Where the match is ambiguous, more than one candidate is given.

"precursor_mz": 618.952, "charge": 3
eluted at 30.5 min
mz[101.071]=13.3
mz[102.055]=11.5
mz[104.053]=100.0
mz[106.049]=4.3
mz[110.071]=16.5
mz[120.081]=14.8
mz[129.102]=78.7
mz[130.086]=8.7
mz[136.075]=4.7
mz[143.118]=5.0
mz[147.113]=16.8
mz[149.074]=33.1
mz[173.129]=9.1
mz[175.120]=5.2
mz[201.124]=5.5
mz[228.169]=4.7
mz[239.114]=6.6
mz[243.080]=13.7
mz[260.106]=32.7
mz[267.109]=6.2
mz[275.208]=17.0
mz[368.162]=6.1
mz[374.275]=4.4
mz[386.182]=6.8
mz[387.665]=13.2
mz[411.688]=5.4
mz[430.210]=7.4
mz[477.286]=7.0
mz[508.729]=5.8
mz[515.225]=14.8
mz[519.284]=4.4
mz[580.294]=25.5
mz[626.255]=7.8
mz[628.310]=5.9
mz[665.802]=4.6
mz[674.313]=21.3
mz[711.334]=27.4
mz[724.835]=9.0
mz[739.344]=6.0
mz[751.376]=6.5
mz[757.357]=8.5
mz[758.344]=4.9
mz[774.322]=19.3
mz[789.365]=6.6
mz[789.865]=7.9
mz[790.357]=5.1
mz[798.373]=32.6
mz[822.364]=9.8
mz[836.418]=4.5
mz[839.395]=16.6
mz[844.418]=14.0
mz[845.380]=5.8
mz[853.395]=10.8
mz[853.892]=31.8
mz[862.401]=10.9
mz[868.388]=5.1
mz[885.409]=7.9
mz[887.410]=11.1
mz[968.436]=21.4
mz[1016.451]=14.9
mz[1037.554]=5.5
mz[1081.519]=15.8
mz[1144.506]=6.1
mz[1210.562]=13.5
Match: MQFTHEIEQMCCVKK
How sure: secure, 99%
PTMs: none
Molecular formula: C78H127N21O23S4
Calculated mass: 1853.8297 Da
Residues whose order the peaks leave open: none
Peak annotations:
Imm-M	104.05
y1-H2O	129.10
b2	260.11
y13++	798.37
y14-NH3++	853.89
y6	711.33
y5	580.29
y8	968.44
y11++	674.31
b6	774.32
y2	275.21
y1	147.11
y7	839.40
Imm-H	110.07
y9	1081.52
b8	1016.45
Imm-F	120.08
int. FTHE	515.23
b2-NH3	243.08
y10	1210.56
Imm-Q	101.07
b6++	387.67
Imm-E	102.06
b7	887.41
y14++	862.40
y14-H2O++	853.40
y7-NH3	822.36
y12++	724.84
y1-NH3	130.09
y13-NH3++	789.87
y4	477.29
int. FTH	386.18
y13-H2O++	789.37
int. TH	239.11
int. HE	267.11
b9	1144.51
b8++	508.73
y7-NH3++	411.69
int. VK	228.17
y11-NH3++	665.80
y3	374.28

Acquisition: Biological source: Akkermansia muciniphila ATCC BAA-835. Conditions of this sample: strain: MucT (ATCC BAA-835); material: cells; medium: basal medium; treatment: vehicle control; time: 21 h. The proteins underwent trypsin digestion. Fragment spectra were generated by HCD and measured on Orbitrap Exploris 480.